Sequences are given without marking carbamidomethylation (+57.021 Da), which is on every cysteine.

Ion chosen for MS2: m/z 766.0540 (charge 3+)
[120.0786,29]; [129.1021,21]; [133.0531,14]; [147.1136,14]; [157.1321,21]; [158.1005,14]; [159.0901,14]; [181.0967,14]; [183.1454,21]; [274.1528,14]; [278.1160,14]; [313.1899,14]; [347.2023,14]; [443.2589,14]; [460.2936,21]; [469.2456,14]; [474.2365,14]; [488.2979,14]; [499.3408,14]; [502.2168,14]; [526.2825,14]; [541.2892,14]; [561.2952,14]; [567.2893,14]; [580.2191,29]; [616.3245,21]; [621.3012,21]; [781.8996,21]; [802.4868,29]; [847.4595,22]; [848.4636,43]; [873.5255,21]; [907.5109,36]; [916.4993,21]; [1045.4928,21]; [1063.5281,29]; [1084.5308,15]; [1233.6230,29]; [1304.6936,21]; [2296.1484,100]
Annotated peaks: 147.1136 y1+ +K | 802.4868 y6+ | 873.5255 y7+ +A | 1233.6230 y10+ +CAE | 781.8996 y13++ +ISE | 1084.5308 y18++ | 847.4595 b7+ | 1063.5281 b9+ +SE | 129.1021 y1-H2O+ | 274.1528 b2-H2O+ | 474.2365 b4-H2O+ | 2296.1484 p+ | 159.0901 imm. W
Best match: KYAEEIISECAEAWDKLIK (90%)
Modified residues: only the fixed ones | Formula: C103H162N24O33S | Mass error: -2.4 ppm | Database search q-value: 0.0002 | Order not fixed by the main ion series: Y2-I6, S8-E9, C10-E12, W14-I18

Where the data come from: Conditions of this sample: organism: Schwanniomyces etchellsii; strain: CECT 11406; material: yeast cells. The protein sample was treated with trypsin for digestion. MS used: TripleTOF 6600+.